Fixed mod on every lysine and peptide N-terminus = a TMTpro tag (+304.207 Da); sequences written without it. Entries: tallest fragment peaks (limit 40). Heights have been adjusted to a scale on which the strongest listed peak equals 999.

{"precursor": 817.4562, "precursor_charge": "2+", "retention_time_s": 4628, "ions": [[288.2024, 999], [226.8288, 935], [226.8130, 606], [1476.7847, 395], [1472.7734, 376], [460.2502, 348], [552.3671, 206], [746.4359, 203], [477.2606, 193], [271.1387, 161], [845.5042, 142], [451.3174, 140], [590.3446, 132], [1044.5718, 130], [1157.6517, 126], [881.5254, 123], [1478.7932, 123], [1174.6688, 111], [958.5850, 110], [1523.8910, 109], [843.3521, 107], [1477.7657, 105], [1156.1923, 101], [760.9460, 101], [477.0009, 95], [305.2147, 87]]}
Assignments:
288.2024,y2
460.2502,y4
1044.5718,y10
1157.6517,y11
477.2606,b2
590.3446,b3
746.4359,b5
845.5042,b6
958.5850,b7
1174.6688,b9
305.2147,cleaved tag
Possible identities:
#1 GDLVGVITDGDIR (firm, 99%)
Chemical formula: C64[13C]7H121N17[15N]2O24; Precursor mass error: -1.8 ppm; Explained intensity: 41%; Bonds covered: 7 of 12; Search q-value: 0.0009; Protein match: Polysialic acid capsule expression protein (kpsF, Q6MPN9); Residues: 240-252; Taxon: Bdellovibrio bacteriovorus; Observed mass: 1632.898 Da

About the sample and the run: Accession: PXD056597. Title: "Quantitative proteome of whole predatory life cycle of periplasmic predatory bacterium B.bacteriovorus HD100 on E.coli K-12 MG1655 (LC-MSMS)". The sample originates from Bdellovibrio bacteriovorus HD100. Recorded for this sample: strain: HD100 and K-12 MG1655; material: cell pellet; genotype: wild type; medium: Ca/HEPES buffer. Peptides were produced with trypsin as the protease. Source instrument: Orbitrap Fusion Lumos.